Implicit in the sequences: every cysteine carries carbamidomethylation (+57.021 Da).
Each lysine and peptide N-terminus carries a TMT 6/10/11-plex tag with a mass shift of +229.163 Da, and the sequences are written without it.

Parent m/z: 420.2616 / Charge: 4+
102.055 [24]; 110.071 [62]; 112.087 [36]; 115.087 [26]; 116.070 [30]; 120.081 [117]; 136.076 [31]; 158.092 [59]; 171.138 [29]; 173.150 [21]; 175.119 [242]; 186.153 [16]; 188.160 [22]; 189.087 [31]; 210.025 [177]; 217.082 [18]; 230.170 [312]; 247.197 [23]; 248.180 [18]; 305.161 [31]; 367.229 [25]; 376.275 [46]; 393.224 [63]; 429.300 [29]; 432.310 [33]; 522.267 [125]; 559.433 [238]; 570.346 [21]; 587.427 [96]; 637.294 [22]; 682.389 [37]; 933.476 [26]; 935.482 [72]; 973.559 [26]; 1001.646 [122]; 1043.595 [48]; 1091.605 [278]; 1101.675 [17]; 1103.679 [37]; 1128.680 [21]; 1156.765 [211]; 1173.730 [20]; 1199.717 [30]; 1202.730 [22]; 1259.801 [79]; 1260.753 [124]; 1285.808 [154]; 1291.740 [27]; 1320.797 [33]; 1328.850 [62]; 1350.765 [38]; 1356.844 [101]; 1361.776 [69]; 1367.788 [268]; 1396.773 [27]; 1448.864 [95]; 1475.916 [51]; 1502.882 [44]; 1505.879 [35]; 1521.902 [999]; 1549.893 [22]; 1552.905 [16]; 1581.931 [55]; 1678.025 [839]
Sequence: KPKDEAFR [99%]
Modified residues: only the fixed ones | Calculated monoisotopic mass: 1677.0182 Da | Mass error: -0.6 ppm | Explained intensity: 49% | Cleavages seen: 6 of 7 | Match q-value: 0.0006 | Measured neutral mass: 1677.017 Da | Residues the ladder does not order: P2-K3
Marked peaks: y1 +R 175.119 | y3 +AF 393.224 | y4 +E 522.267 | y5 +D 637.294 | y7 +PK 1091.605 | b1 +K 587.427 | b4 +PKD 1156.765 | b5 +E 1285.808 | b6 +A 1356.844 | y1-NH3 158.092 | y2-NH3 305.161 | a1 559.433 | a6 1328.850 | prec 1678.025 | PKD internal 570.346 | Imm-E 102.055 | Imm-R-NH3 112.087 | Imm-F 120.081 | intact tag 230.170

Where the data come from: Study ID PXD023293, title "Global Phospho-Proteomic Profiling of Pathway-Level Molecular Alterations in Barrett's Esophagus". Sample source (organism): Homo sapiens. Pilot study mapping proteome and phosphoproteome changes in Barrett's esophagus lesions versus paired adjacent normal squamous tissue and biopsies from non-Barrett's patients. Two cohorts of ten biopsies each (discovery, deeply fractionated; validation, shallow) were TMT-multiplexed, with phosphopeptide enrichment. Experimental condition: material: esophageal biopsy; multiplexed: Barrett's esophagus, paired adjacent normal and non-Barrett's control biopsies. Digestion of the proteins employed trypsin. Spectra from Q Exactive HF-X. Processing: isotope clusters collapsed and converted to charge 1; other peaks left as measured.